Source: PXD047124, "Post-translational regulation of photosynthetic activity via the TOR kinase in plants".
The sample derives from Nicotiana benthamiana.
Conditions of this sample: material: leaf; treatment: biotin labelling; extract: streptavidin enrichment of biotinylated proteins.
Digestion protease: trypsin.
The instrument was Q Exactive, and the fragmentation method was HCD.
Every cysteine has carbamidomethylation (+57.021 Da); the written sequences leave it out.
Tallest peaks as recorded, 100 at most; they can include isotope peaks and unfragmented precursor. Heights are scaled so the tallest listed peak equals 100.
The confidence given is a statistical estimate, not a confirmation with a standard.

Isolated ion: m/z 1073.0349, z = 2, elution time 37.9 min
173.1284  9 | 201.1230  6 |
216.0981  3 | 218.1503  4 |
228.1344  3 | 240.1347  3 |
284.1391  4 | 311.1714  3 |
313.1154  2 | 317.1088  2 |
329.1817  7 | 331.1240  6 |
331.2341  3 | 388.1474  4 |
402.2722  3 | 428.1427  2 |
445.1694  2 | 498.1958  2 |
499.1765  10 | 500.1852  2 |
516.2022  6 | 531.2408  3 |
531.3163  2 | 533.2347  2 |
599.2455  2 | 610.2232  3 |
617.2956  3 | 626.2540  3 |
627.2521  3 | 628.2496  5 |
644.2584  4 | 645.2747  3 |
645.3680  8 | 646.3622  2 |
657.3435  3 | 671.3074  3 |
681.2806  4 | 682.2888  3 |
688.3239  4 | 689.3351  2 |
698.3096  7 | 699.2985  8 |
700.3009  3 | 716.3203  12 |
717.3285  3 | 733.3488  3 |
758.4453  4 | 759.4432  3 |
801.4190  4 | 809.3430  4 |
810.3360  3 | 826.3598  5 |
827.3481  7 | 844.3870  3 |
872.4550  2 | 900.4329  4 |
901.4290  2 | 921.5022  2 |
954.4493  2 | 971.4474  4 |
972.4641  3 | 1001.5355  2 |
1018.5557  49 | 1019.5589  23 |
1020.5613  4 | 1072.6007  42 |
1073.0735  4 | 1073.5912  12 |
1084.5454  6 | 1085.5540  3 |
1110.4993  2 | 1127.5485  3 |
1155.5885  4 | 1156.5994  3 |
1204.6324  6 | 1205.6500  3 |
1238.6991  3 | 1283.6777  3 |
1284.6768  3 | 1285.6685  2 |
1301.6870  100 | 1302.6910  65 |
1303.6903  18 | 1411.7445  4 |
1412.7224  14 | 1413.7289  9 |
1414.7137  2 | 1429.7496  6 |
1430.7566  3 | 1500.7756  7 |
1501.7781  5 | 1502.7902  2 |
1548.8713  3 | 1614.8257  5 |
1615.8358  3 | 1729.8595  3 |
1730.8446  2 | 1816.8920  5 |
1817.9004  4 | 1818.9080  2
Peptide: TVQSDNAQPWPYLNEALAK
Confidence in the match: 99%
Mods: none; Chemical formula: C96H145N25O31; Calculated monoisotopic mass: 2144.0538 Da; Precursor mass error: +0.7 ppm; Cleavages seen: 15 of 18; Observed mass: 2144.055 Da
Fragment matches: [(173.1284, "a2"), (201.1230, "b2"), (216.0981, "int. QS"), (218.1503, "y2"), (228.1344, "int. VQ"), (284.1391, "int. PW"), (311.1714, "b3-H2O"), (313.1154, "int. QSD-H2O"), (317.1088, "int. SDN"), (329.1817, "b3"), (331.1240, "int. QSD"), (331.2341, "y3"), (388.1474, "int. SDNA"), (402.2722, "y4"), (445.1694, "int. QSDN"), (531.2408, "b5"), (531.3163, "y5"), (617.2956, "int. PYLNE"), (628.2496, "b6-NH3"), (657.3435, "int. PWPYL"), (688.3239, "a7"), (698.3096, "b7-H2O"), (699.2985, "b7-NH3"), (700.3009, "b7-NH3 13C"), (716.3203, "b7"), (717.3285, "b7 13C"), (758.4453, "y7"), (759.4432, "y7 13C"), (826.3598, "b8-H2O"), (827.3481, "b8-NH3"), (844.3870, "b8"), (900.4329, "y16-NH3++"), (921.5022, "y8"), (1001.5355, "y9-NH3"), (1018.5557, "y9"), (1019.5589, "y9 13C"), (1020.5613, "y9 13C2"), (1204.6324, "y10"), (1283.6777, "y11-H2O"), (1284.6768, "y11-NH3"), (1301.6870, "y11"), (1302.6910, "y11 13C"), (1303.6903, "y11 13C2"), (1411.7445, "y12-H2O"), (1412.7224, "y12-NH3"), (1413.7289, "y12-NH3 13C"), (1429.7496, "y12"), (1430.7566, "y12 13C"), (1500.7756, "y13"), (1501.7781, "y13 13C"), (1502.7902, "y13 13C2"), (1614.8257, "y14"), (1615.8358, "y14 13C"), (1729.8595, "y15"), (1816.8920, "y16"), (1817.9004, "y16 13C"), (1818.9080, "y16 13C2")]